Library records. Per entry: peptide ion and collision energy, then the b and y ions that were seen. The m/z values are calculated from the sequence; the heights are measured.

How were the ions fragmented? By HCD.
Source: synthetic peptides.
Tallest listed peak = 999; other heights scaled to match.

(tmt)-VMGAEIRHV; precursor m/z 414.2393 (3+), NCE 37
[118.086, 100] <y1>,[255.145, 260] <y2>,[262.669, 100] <y4^2+>,[327.190, 20] <y5^2+>,[329.239, 929] <b1>,[362.709, 20] <y6^2+>,[391.219, 10] <y7^2+>,[411.246, 270] <y3>,
[460.279, 420] <b2>,[493.786, 370] <b7^2+>,[517.301, 999] <b3>,[524.330, 420] <y4>,[562.316, 40] <b8^2+>,[588.338, 350] <b4>,[653.373, 250] <y5>,[717.380, 240] <b5>,
[724.410, 60] <y6>,[781.432, 130] <y7>,[830.464, 50] <b6>,[912.472, 30] <y8>,[986.565, 10] <b7>

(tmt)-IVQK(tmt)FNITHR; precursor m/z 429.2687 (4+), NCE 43
[156.593, 50] <y2^2+>,[175.119, 719] <y1>,[207.116, 30] <y3^2+>,[263.658, 10] <y4^2+>,[312.178, 310] <y2>,[343.254, 959] <b1>,[413.226, 599] <y3>,[442.323, 869] <b2>,
[464.323, 999] <b4^2+>,[526.310, 160] <y4>,[537.857, 110] <b5^2+>,[570.381, 190] <b3>,[594.879, 160] <b6^2+>,[640.353, 120] <y5>,[787.421, 20] <y6>

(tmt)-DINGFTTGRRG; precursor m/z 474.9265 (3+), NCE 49
[223.135, 20] <y4^2+>,[232.140, 110] <y2>,[273.659, 20] <y5^2+>,[324.183, 20] <y6^2+>,[345.197, 999] <b1>,[388.242, 30] <y3>,[397.717, 20] <y7^2+>,[426.228, 10] <y8^2+>,
[445.263, 10] <y4>,[458.281, 460] <b2>,[483.249, 30] <y9^2+>,[539.791, 20] <y10^2+>,[546.311, 20] <y5>,[572.324, 300] <b3>,[629.346, 210] <b4>,[647.358, 20] <y6>,
[776.414, 10] <b5>

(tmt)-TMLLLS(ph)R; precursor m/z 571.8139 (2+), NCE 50
[175.119, 350] <y1>,[331.218, 460] <b1>,[462.258, 999] <b2>,[575.342, 729] <b3>,[688.427, 150] <b4>

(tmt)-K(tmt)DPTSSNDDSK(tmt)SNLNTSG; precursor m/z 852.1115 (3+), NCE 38
[163.071, 30] <y2>,[264.119, 20] <y3>,[294.218, 30] <b1^2+>,[351.731, 999] <b2^2+>,[400.258, 10] <b3^2+>,[450.781, 50] <b4^2+>,[494.297, 30] <b5^2+>,[537.813, 20] <b6^2+>,
[587.428, 30] <b1>,[594.835, 20] <b7^2+>,[652.348, 80] <b8^2+>,[702.455, 160] <b2>,[709.862, 100] <b9^2+>,[753.378, 10] <b10^2+>,[932.007, 20] <b11^2+>,[975.523, 10] <b12^2+>,
[1032.544, 50] <b13^2+>,[1136.611, 30] <y9>,[1146.108, 20] <b15^2+>,[1251.638, 10] <y10>,[1418.716, 20] <b9>

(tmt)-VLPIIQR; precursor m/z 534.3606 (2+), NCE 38
[175.119, 839] <y1>,[303.178, 80] <y2>,[329.239, 829] <b1>,[416.262, 50] <y3>,[442.323, 999] <b2>,[529.346, 50] <y4>,[539.375, 120] <b3>,[626.398, 729] <y5>,
[652.460, 879] <b4>,[739.482, 450] <y6>,[765.544, 300] <b5>,[893.602, 140] <b6>

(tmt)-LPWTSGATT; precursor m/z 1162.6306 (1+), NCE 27
[343.254, 490] <b1>,[436.204, 20] <y5>,[440.307, 50] <b2>,[537.251, 50] <y6>,[626.386, 210] <b3>,[723.331, 20] <y7>,[727.434, 250] <b4>,[814.466, 180] <b5>,
[820.384, 999] <y8>,[871.488, 130] <b6>,[942.525, 330] <b7>,[1043.572, 330] <b8>